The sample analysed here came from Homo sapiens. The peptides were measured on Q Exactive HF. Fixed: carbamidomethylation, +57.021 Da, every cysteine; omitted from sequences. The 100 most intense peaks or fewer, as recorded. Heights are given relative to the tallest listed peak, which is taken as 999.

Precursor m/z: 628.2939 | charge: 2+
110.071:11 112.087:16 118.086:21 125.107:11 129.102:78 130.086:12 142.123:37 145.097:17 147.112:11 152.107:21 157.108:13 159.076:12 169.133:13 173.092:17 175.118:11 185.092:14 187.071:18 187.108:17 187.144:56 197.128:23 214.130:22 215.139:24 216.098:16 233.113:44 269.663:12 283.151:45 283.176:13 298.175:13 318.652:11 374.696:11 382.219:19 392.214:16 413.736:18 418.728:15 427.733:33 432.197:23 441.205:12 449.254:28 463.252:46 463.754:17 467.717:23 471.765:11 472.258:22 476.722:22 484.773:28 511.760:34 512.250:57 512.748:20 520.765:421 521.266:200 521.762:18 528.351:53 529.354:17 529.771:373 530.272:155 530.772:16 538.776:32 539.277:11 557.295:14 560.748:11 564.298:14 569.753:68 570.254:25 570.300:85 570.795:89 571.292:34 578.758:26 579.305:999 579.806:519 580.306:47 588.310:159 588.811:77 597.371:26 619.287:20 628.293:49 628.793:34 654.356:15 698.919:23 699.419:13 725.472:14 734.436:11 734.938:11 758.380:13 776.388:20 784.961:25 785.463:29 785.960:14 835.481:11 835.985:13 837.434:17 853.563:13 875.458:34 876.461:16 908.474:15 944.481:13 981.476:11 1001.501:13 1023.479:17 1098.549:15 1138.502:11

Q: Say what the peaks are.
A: 118.086 (y1), 233.113 (y2), 776.388 (y8), 875.458 (y9), 214.130 (b2), 441.205 (b8++), 476.722 (b9++), 1023.479 (b10), 1138.502 (b11), 569.753 (b11++), 758.380 (y8-H2O), 944.481 (y10-H3PO4), 1001.501 (y11-H3PO4), 283.151 (b3-H3PO4), 382.219 (b4-H3PO4), 298.175 (b6-H3PO4++), 392.214 (b8-H3PO4++), 432.197 (b8-H2O++), 427.733 (b9-H3PO4++), 467.717 (b9-H2O++), 463.252 (b10-H3PO4++), 520.765 (b11-H3PO4++), 560.748 (b11-H2O++), 579.305 (precursor-H3PO4++), 619.287 (precursor-H2O++), 628.293 (precursor++), 159.076 (internal GT), 187.071 (internal AD), 112.087 (Imm-R-NH3), 463.754 (b10-H3PO4++ isotope), 521.266 (b11-H3PO4++ isotope), 521.762 (b11-H3PO4++ 2nd isotope), 570.254 (b11++ isotope), 579.806 (precursor-H3PO4++ isotope), 580.306 (precursor-H3PO4++ 2nd isotope), 628.793 (precursor++ isotope), 876.461 (y9 isotope)

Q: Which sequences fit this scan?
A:
  RGS(+79.97)VRGTSAADV, very strong

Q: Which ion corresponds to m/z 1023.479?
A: That peak, m/z 1023.479, is b10: the first 10 residues (RGSVRGTSAA), charge 1+.

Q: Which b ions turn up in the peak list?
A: b2, b8, b9, b10 and b11.